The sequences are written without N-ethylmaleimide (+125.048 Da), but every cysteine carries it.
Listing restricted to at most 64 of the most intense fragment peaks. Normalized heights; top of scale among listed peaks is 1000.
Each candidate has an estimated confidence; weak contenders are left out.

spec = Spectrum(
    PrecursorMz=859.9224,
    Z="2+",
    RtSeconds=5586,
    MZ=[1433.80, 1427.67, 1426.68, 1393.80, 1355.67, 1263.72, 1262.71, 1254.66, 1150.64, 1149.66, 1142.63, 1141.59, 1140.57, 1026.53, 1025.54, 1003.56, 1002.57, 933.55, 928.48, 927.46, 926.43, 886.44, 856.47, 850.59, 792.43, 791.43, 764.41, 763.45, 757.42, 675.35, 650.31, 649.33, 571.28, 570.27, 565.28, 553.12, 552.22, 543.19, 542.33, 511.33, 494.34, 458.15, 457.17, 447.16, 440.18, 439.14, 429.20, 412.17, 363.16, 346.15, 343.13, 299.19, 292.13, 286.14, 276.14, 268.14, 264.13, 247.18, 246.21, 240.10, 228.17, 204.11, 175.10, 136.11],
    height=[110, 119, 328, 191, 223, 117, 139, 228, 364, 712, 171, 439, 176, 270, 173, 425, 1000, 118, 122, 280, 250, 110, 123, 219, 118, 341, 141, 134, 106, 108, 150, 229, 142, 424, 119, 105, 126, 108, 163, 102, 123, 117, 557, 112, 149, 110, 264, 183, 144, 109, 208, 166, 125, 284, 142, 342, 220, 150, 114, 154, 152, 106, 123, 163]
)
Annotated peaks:
ion	m/z
y2	246.21
y4	494.34
y5	565.28
y7	791.43
y9	1002.57
y10	1149.66
y11	1262.71
y13	1433.80
b2	286.14
b3	343.13
b4	457.17
b5	570.27
b9	1025.54
y2-H2O	228.17
b2-H2O	268.14
b4-H2O	439.14
b4-NH3	440.18
b5-H2O	552.22
a4	429.20
a5	542.33
b4 13C	458.15
b5 13C	571.28
y7 13C	792.43
y9 13C	1003.56
y10 13C	1150.64
y11 13C	1263.72
ID: (ac)-NEGNIFPNPEATFVK
ID confidence: 70%

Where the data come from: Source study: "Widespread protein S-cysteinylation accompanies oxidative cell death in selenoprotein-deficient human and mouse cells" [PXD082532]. The study covers Homo sapiens and Mus musculus. In situ TCA precipitation, lysis with NEM thiol blocking, acetone re-precipitation, in-gel trypsin digestion; C18 nanoLC 130-min gradient, Orbitrap Fusion Lumos with FAIMS (-40/-55/-70 V), DDA with HCD and ion-trap MS2. The sample: extract: in-gel tryptic digest. The protease here was trypsin. Instrument: Orbitrap Fusion Lumos (fragmentation by HCD). The fragment scans are low resolution (about ±0.5 m/z).